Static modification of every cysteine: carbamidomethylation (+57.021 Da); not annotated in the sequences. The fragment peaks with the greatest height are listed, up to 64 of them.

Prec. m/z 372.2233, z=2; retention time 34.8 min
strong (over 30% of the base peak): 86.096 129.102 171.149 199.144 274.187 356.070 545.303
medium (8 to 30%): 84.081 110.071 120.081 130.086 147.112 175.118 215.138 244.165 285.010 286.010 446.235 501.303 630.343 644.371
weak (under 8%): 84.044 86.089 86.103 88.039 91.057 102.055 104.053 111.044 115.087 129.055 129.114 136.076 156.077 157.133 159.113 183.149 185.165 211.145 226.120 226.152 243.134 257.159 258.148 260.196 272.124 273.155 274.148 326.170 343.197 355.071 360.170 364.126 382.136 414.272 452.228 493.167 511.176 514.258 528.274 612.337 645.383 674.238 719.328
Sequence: VVVGDVR
Conf.: high, 99%
Chemical formula: C32H58N10O10; Share of listed intensity explained: 40%; Species: Cricetulus griseus; Precursor neutral mass: 742.432 Da; Order taken from the database: G4-D5
Annotated peaks: y1 175.12, y2 274.19, y4 446.24, y5 545.30, y5++ 273.16, y6 644.37, b2 199.14, y2-NH3 257.16, y5-NH3 528.27, a2 171.15, int(VGD) 272.12, immonium D 88.04, immonium R 129.11

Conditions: Organism(s): Cricetulus griseus. The sample: strain: CHO-K1 (monoclonal antibody producing); material: cells; medium: SFM-II; treatment: 37 °C (no shift). The enzyme used for digestion was trypsin. The measurements used Orbitrap Eclipse as the mass spectrometer and HCD for fragmentation.